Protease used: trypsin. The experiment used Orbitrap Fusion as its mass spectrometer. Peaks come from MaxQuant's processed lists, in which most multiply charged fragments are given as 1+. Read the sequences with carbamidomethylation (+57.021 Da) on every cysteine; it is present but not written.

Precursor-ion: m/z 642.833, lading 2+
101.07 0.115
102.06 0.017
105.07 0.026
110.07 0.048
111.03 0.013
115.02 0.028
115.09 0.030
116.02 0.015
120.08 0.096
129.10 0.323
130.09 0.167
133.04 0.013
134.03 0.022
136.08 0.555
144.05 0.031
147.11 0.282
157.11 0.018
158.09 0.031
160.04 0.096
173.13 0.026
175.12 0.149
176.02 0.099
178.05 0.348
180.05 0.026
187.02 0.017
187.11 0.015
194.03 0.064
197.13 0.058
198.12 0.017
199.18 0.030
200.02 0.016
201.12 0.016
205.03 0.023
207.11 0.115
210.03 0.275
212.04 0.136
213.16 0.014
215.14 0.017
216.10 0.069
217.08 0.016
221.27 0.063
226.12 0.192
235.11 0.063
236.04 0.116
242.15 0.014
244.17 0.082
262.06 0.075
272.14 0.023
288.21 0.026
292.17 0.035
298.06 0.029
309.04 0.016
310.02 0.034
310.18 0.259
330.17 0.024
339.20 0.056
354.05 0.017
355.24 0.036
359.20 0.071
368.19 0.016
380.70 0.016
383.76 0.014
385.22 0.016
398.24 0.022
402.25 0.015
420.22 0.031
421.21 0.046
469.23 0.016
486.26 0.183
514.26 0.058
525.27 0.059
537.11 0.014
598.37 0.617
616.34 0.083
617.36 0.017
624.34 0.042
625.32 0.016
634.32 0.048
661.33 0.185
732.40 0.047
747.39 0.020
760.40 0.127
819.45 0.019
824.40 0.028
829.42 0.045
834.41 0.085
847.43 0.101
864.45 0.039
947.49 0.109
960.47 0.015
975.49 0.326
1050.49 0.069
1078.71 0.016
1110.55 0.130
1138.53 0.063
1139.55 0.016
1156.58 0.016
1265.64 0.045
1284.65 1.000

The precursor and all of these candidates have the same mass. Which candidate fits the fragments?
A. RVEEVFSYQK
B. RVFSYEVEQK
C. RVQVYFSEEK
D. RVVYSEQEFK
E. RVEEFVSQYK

E

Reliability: firm
Peak identities: y1 at 147.11, y2 at 310.18, y4 at 525.27, y5 at 624.34, b3 at 385.22, b4 at 514.26, b5 at 661.33, b6 at 760.40, b6(2+) at 380.70, b7 at 847.43, b8 at 975.49, y1-18 at 129.10, y1-17 at 130.09, y2-18 at 292.17, y3-18 at 420.22, y3-17 at 421.21, y9-18 at 1110.55, b3-17 at 368.19, b7-18 at 829.42, a6 at 732.40, a8 at 947.49, parent-17(2+) at 634.32, parent at 1284.65, imm(Q) at 101.07, imm(E) at 102.06, imm(F) at 120.08, imm(Y) at 136.08